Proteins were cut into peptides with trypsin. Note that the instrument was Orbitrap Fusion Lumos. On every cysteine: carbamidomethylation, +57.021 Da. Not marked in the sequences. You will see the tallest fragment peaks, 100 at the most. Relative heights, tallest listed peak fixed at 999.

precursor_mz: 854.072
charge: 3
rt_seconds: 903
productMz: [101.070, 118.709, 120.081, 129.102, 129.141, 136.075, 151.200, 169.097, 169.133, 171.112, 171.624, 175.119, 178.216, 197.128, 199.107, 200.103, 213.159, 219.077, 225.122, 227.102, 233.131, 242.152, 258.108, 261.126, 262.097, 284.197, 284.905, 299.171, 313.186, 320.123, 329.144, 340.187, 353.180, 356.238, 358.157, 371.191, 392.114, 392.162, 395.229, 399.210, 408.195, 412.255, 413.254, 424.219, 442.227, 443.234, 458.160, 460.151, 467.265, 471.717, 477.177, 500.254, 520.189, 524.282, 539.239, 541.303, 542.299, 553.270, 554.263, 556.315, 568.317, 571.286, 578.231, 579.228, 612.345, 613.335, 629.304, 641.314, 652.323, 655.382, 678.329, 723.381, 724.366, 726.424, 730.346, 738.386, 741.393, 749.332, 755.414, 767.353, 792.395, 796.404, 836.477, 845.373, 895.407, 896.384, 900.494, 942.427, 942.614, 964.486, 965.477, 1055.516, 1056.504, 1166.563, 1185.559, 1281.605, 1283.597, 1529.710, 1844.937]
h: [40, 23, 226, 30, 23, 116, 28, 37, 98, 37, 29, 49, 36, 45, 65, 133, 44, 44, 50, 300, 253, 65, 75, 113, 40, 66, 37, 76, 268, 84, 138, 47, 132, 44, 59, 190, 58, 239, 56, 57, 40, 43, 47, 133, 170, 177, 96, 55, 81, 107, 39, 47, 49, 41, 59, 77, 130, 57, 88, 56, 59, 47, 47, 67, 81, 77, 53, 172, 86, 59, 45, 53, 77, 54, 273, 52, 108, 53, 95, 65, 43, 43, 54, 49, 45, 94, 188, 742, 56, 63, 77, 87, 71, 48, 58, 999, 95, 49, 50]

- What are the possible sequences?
  M(+15.99)IMFLDELGNVPELPDTTEHSR
ID confidence: fairly high, 95%

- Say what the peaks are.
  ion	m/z
Imm-F	120.081
y1	175.119
b2-CH4SO	197.128
a2	233.131
b2	261.126
int(PEL)	340.187
b3	392.162
y3	399.210
y8²⁺	471.717
b4	539.239
y5	629.304
y11²⁺	641.314
b5	652.323
y6	730.346
b6-H2O	749.332
b6	767.353
y7	845.373
b7	896.384
y8	942.427
y9	1055.516
y10-H2O	1166.563
y11	1281.605

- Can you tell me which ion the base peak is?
  That's y11 at m/z 1281.605, in other words the last 11 residues (PELPDTTEHSR), charge 1+.